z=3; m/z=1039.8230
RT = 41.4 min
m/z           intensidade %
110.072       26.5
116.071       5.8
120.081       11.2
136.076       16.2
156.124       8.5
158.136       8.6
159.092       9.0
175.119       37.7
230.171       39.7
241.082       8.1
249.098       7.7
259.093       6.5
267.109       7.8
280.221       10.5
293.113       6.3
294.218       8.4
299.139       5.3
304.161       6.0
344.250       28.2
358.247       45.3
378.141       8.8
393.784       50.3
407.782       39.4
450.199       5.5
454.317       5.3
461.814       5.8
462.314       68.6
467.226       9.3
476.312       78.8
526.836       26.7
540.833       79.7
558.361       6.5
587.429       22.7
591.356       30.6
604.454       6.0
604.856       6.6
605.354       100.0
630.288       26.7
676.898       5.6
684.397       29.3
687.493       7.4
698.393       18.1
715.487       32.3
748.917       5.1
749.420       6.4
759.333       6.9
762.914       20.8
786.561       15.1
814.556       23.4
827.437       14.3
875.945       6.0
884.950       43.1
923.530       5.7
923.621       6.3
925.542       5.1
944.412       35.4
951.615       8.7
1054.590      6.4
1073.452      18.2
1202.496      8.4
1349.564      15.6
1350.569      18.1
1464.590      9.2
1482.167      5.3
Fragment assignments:
- y1, 175.119
- y2, 304.161
- y3, 467.226
- y4, 630.288
- y5, 759.333
- y7, 944.412
- y8, 1073.452
- y9, 1202.496
- y10, 1349.564
- y11, 1464.590
- b1, 587.429
- b1++, 294.218
- b2, 715.487
- b2++, 358.247
- b3, 814.556
- b3++, 407.782
- b4, 951.615
- b4++, 476.312
- b5++, 540.833
- b6++, 605.354
- b7++, 698.393
- b8++, 762.914
- b9++, 827.437
- b10++, 884.950
- y3-NH3, 450.199
- b10-H2O++, 875.945
- a2, 687.493
- a3, 786.561
- a4, 923.621
- internal EE-H2O, 241.082
- internal HE-H2O, 249.098
- internal EE, 259.093
- internal HE, 267.109
- internal EY, 293.113
- imm(H), 110.072
- imm(F), 120.081
- imm(Y), 136.076
- imm(W), 159.092
- intact tag, 230.171
- y10 isotope, 1350.569
Rank 1: (tmt)-K(tmt)QVHEEWEEDFEEGQEYYER
Confidence in the match: confident
Modified residues: a TMT 6/10/11-plex tag on the N-terminus and a TMT 6/10/11-plex tag on K1
Calculated mass: 3116.4405 Da
Error: +2.1 ppm
Intensity explained: 72%
Cleavages seen: 18 of 19
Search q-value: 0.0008
Protein match: Titin (Ttn, A2ASS6)
Taxon: Mus musculus
Order not shown by the fragments: G14-Q15

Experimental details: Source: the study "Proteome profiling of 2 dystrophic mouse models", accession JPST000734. The sample was taken from Mus musculus. Recorded for this sample: strain: C57BL/6 background; material: tibialis anterior muscle; health: mixed: healthy and Duchenne muscular dystrophy models; multiplexed genotypes: wild type, mdx, mdx52 (3 mice each); fraction: IEF fraction 33. The proteins underwent trypsin digestion. The peptide ions were fragmented by HCD; the mass spectrometer was Q Exactive.